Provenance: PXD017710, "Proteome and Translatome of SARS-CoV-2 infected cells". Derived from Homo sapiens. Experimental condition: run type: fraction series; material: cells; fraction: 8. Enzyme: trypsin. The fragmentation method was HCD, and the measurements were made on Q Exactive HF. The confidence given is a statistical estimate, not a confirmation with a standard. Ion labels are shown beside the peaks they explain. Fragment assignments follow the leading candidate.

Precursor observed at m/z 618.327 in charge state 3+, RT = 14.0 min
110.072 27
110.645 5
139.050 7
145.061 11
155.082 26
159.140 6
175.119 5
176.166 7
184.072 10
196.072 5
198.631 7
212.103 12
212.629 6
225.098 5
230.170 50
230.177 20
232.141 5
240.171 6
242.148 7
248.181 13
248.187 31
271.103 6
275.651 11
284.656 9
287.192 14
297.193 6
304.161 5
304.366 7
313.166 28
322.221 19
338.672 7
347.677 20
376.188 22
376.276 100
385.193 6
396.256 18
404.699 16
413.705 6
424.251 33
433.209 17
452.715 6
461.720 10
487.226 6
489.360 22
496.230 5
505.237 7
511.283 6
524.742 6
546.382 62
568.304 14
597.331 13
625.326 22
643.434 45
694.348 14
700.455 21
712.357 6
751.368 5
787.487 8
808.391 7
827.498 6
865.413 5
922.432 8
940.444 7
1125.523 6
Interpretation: unassigned
Observed mass: 1851.959 Da